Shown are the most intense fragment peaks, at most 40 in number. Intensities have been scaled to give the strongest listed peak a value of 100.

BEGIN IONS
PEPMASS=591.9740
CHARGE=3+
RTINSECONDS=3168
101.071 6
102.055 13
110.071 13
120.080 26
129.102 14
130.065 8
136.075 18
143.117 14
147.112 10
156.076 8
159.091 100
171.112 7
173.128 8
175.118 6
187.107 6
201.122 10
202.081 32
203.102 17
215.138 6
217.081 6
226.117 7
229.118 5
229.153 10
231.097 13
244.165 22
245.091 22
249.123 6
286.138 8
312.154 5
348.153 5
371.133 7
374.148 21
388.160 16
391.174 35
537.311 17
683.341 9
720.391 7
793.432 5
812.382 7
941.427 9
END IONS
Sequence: NRPLSDEELDTLFPK
P(correct): 90%
Other candidates: n/a
Formula: C78H124N20O27
Calculated monoisotopic mass: 1772.8945 Da
Explained intensity: 21%
Neutral mass: 1772.900 Da
Ion assignments: 102.055 [immonium E]; 120.080 [immonium F]; 129.102 [y(1)-H2O]; 147.112 [y(1)]; 244.165 [y(2)]; 683.341 [b(6)]; 720.391 [y(6)]; 812.382 [b(7)]; 941.427 [b(8)]

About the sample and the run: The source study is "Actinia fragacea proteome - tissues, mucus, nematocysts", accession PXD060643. The sample was taken from Actinia fragacea. Conditions of this sample: extract: SDT buffer protein extract, trypsin digest. Proteolysis: trypsin. Tandem mass spectra were obtained on Q Exactive HF.